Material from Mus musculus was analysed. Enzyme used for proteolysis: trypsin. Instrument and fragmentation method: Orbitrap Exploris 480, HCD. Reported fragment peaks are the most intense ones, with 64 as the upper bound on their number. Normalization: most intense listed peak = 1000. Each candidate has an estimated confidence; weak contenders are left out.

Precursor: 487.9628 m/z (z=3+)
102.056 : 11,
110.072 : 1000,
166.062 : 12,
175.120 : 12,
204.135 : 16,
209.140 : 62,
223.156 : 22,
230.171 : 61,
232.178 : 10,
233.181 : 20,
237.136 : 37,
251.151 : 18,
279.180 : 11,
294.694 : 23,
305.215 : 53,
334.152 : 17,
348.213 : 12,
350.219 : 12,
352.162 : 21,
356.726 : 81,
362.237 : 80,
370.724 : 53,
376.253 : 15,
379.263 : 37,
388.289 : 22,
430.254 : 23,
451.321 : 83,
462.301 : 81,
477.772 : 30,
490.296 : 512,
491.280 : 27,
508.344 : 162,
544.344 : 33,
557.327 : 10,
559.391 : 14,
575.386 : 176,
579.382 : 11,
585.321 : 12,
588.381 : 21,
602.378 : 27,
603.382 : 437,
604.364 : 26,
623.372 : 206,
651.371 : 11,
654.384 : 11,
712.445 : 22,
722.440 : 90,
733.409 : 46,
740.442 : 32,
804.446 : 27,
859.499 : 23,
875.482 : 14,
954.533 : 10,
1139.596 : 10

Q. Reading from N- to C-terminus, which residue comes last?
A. The residue is lysine (K).

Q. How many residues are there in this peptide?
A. 8 residues in total.

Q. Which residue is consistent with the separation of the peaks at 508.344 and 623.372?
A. The residue mass of aspartate (D) is 115.027, which matches the gap of 115.028.

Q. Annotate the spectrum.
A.
451.321  y(1) +K(+304.21)
508.344  y(2) +G
623.372  y(3) +D
722.440  y(4) +V
859.499  y(5) +H
430.254  y(5)(2+)
362.237  b(1) +(+304.21)-G
490.296  b(2) +Q
603.382  b(3) +L
740.442  b(4) +H
370.724  b(4)(2+)
954.533  b(6) +VD
477.772  b(6)(2+)
462.301  a(2)
575.386  a(3)
712.445  a(4)
209.140  internal HV-CO
223.156  internal LH-CO
237.136  internal HV
251.151  internal LH
350.219  internal LHV
352.162  internal HVD
110.072  immonium H
305.215  whole tag

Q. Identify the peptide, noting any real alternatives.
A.
1) (+304.21)-GQLHVDGK(+304.21) | 99%

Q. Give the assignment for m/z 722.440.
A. The signal at m/z 722.440 is annotated y(4): the last 4 residues (VDGK), charge 1+.